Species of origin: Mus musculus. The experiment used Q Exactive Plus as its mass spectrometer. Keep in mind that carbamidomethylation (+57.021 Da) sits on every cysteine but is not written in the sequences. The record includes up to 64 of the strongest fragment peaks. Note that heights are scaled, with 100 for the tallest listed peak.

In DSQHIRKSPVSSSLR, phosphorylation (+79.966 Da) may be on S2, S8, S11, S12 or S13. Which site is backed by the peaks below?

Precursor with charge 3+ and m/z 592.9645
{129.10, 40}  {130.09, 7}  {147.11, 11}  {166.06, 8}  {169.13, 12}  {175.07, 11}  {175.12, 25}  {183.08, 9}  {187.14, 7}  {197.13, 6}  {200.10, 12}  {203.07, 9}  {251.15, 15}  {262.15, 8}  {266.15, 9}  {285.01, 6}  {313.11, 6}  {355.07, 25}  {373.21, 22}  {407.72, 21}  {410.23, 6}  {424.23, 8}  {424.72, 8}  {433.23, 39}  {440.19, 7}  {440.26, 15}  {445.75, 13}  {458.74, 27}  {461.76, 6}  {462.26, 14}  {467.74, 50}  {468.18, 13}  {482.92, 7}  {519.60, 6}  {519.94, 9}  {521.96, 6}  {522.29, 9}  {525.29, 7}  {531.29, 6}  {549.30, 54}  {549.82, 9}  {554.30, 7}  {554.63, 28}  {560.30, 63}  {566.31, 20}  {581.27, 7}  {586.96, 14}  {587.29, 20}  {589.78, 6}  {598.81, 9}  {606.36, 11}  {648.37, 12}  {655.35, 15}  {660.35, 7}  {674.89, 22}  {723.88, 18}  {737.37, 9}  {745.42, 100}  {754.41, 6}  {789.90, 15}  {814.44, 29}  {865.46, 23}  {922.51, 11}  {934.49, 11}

site: S8 | peptide: DSQHIRKS[+79.9663]PVSSSLR. y7^2 at 373.21, y5 at 549.30 and y7 at 745.42 will fit S8 but will not fit S11. S8 accounts for y7^2 at 373.21, y5 at 549.30 and y7 at 745.42, which S12 cannot do. Judged by y7^2 at 373.21, y5 at 549.30 and y7 at 745.42, the fit is to S8 and not to S13.

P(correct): 0.99
Peaks accounted for: y1 = 175.12; y4 = 462.26; y5 = 549.30; y6 = 648.37; y7 = 745.42; y7^2 = 373.21; y10^2 = 598.81; y11^2 = 655.35; y12^2 = 723.88; y12^3 = 482.92; y14^3 = 554.63; b2 = 203.07; b4 = 468.18; b5 = 581.27; b6 = 737.37; b7 = 865.46; b7^2 = 433.23; y5-H2O = 531.29; y5-H2O^2 = 266.15; y8-H3PO4 = 814.44; y8-H3PO4^2 = 407.72; y10-H3PO4^2 = 549.82; y11-H3PO4^2 = 606.36; y12-H3PO4^2 = 674.89; b3-H2O = 313.11; b7-H2O^2 = 424.23; b7-NH3^2 = 424.72; b8-H3PO4 = 934.49; b8-H3PO4^2 = 467.74; a2 = 175.07; a4 = 440.19; prec-H3PO4^3 = 560.30; prec-H2O^3 = 586.96; prec-NH3^3 = 587.29; internal PV-CO = 169.13; internal PV = 197.13; internal HI = 251.15